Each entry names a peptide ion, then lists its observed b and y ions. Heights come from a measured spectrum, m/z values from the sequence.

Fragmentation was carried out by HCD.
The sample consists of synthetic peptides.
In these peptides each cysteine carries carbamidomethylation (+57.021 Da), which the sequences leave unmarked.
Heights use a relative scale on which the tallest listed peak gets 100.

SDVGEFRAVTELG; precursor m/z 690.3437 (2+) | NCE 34
1) 189.123|45.0 [y2]
2) 203.066|33.0 [b2]
3) 302.135|13.0 [b3]
4) 359.156|4.0 [b4]
5) 488.199|5.0 [b5]
6) 589.319|3.0 [y6]
7) 596.286|2.0 [b11^2]
8) 745.420|6.0 [y7]
9) 791.368|14.0 [b7]
10) 862.405|19.0 [b8]
11) 892.489|22.0 [y8]
12) 961.474|34.0 [b9]
13) 1021.531|8.0 [y9]
14) 1062.521|18.0 [b10]
15) 1078.553|50.0 [y10]
16) 1177.621|7.0 [y11]
17) 1191.564|100.0 [b11]

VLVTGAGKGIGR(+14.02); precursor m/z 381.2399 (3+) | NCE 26
1) 189.135|1.0 [y1]
2) 213.160|23.0 [b2]
3) 246.156|2.0 [y2]
4) 301.193|6.0 [y6^2]
5) 336.711|6.0 [y7^2]
6) 359.240|1.0 [y3]
7) 365.222|31.0 [y8^2]
8) 415.746|85.0 [y9^2]
9) 416.262|29.0 [y4]
10) 465.280|100.0 [y10^2]
11) 521.822|32.0 [y11^2]
12) 544.357|4.0 [y5]
13) 601.378|14.0 [y6]
14) 672.415|4.0 [y7]
15) 729.437|17.0 [y8]
16) 830.484|11.0 [y9]

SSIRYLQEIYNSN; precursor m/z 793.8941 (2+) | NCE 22
1) 133.061|7.0 [y1]
2) 220.093|41.0 [y2]
3) 334.136|38.0 [y3]
4) 444.257|9.0 [b4]
5) 489.256|11.0 [b8^2]
6) 497.199|54.0 [y4]
7) 545.798|16.0 [b9^2]
8) 607.320|4.0 [b5]
9) 610.283|13.0 [y5]
10) 627.330|14.0 [b10^2]
11) 684.351|14.0 [b11^2]
12) 706.862|1.0 [y11^2]
13) 720.404|21.0 [b6]
14) 727.867|60.0 [b12^2]
15) 739.326|10.0 [y6]
16) 848.462|27.0 [b7]
17) 867.384|8.0 [y7]
18) 977.505|35.0 [b8]
19) 1090.589|100.0 [b9]
20) 1143.532|2.0 [y9]
21) 1253.652|49.0 [b10]
22) 1299.633|1.0 [y10]
23) 1367.695|21.0 [b11]
24) 1454.727|2.0 [b12]

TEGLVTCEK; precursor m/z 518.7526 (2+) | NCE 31
1) 147.113|3.0 [y1]
2) 231.098|43.0 [b2]
3) 276.155|5.0 [y2]
4) 288.119|29.0 [b3]
5) 401.203|5.0 [b4]
6) 436.186|16.0 [y3]
7) 537.234|43.0 [y4]
8) 636.302|40.0 [y5]
9) 749.386|10.0 [y6]
10) 806.408|100.0 [y7]
11) 935.450|6.0 [y8]

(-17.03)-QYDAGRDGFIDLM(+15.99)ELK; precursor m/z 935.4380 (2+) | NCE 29
1) 147.113|62.0 [y1]
2) 260.197|96.0 [y2]
3) 275.103|4.0 [b2]
4) 389.239|29.0 [y3]
5) 390.130|10.0 [b3]
6) 461.167|9.0 [b4]
7) 497.207|4.0 [b9^2]
8) 518.188|3.0 [b5]
9) 536.275|23.0 [y4]
10) 553.749|7.0 [b10^2]
11) 611.262|15.0 [b11^2]
12) 649.359|64.0 [y5]
13) 667.804|14.0 [b12^2]
14) 674.289|12.0 [b6]
15) 676.848|1.0 [y11^2]
16) 705.358|5.0 [y12^2]
17) 740.877|72.0 [y13^2]
18) 764.386|18.0 [y6]
19) 789.316|39.0 [b7]
20) 798.390|3.0 [y14^2]
21) 805.843|3.0 [b14^2]
22) 846.338|7.0 [b8]
23) 877.470|6.0 [y7]
24) 993.406|28.0 [b9]
25) 1024.538|2.0 [y8]
26) 1081.560|14.0 [y9]
27) 1106.490|35.0 [b10]
28) 1196.587|5.0 [y10]
29) 1221.517|100.0 [b11]
30) 1334.601|35.0 [b12]
31) 1481.637|11.0 [b13]
32) 1610.679|23.0 [b14]
33) 1723.763|10.0 [b15]

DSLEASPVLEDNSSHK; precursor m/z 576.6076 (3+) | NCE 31
1) 147.113|9.0 [y1]
2) 203.066|21.0 [b2]
3) 316.150|7.0 [b3]
4) 371.204|6.0 [y3]
5) 445.193|3.0 [b4]
6) 458.236|2.0 [y4]
7) 465.220|6.0 [y8^2]
8) 514.754|2.0 [y9^2]
9) 563.280|100.0 [y10^2]
10) 572.279|13.0 [y5]
11) 606.796|26.0 [y11^2]
12) 642.315|16.0 [y12^2]
13) 687.306|23.0 [y6]
14) 700.315|3.0 [b7]
15) 706.836|16.0 [y13^2]
16) 816.348|47.0 [y7]
17) 929.432|70.0 [y8]
18) 1028.501|16.0 [y9]
19) 1125.553|31.0 [y10]
20) 1212.585|3.0 [y11]

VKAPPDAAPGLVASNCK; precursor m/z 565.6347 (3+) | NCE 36
1) 147.113|5.0 [y1]
2) 228.171|8.0 [b2]
3) 299.208|4.0 [b3]
4) 304.674|2.0 [b6^2]
5) 307.143|32.0 [y2]
6) 340.192|8.0 [b7^2]
7) 421.186|18.0 [y3]
8) 473.245|26.0 [y9^2]
9) 508.218|51.0 [y4]
10) 579.255|100.0 [y5]
11) 678.324|62.0 [y6]
12) 698.848|5.0 [y14^2]
13) 750.414|24.0 [b8]
14) 791.408|17.0 [y7]
15) 848.429|44.0 [y8]
16) 904.489|18.0 [b10]
17) 945.482|46.0 [y9]
18) 1017.573|14.0 [b11]

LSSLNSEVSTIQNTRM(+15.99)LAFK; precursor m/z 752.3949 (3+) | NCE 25
1) 147.113|3.7 [y1]
2) 183.113|3.7 [y3^2]
3) 201.123|29.6 [b2]
4) 288.155|7.4 [b3]
5) 401.239|7.4 [b4]
6) 515.282|3.7 [b5]
7) 713.380|22.2 [y12^2]
8) 762.914|29.6 [y13^2]
9) 827.435|25.9 [y14^2]
10) 870.951|55.6 [y15^2]
11) 927.973|100.0 [y16^2]
12) 984.515|22.2 [y17^2]
13) 996.530|3.7 [y8]
14) 1028.031|66.7 [y18^2]
15) 1071.547|37.0 [y19^2]